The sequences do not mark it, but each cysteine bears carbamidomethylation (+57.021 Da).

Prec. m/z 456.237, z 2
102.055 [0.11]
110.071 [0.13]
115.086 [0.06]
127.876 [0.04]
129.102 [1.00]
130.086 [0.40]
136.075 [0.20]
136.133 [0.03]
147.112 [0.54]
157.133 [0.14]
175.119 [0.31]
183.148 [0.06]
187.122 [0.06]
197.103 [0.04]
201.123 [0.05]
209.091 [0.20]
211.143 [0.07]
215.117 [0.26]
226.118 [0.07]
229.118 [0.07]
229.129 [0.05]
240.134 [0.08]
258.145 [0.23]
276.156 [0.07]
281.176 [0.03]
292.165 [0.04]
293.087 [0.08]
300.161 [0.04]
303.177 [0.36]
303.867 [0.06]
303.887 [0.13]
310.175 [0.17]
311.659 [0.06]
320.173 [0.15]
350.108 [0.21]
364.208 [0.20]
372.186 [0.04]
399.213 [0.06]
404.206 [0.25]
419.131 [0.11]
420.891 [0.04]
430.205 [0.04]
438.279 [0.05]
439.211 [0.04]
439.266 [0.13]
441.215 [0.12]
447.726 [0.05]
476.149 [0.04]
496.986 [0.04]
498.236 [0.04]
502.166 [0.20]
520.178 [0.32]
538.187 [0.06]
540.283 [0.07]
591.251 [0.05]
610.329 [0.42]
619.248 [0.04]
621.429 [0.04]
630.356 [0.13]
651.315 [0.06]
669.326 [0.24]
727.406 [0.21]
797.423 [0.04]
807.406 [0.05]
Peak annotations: [(147.11, "y1"), (310.18, "y2"), (441.22, "y3"), (540.28, "y4"), (669.33, "y5"), (797.42, "y6"), (399.21, "y6^2"), (372.19, "b3"), (129.10, "y1-H2O"), (130.09, "y1-NH3"), (292.17, "y2-H2O"), (651.32, "y5-H2O"), (226.12, "b2-NH3"), (447.73, "precursor-NH3^2"), (102.06, "Imm-E"), (136.08, "Imm-Y")]
Candidate: NKEVMYK (prob. 99%)
Elemental formula: C40H66N10O12S
Calculated monoisotopic mass: 910.4582 Da
Share of listed intensity explained: 37%
Cleavages seen: 6 of 6
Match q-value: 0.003
Protein's organism: Homo sapiens
Measured neutral mass: 910.459 Da
Stretches of unproven order: none

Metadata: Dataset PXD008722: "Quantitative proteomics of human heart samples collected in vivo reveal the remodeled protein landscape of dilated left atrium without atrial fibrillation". Source organism: Homo sapiens. The sample: material: right atrium biopsy; clinical group: mitral valve regurgitation; fraction: 12. The protease used was trypsin. How were the spectra acquired? On Q Exactive, using HCD.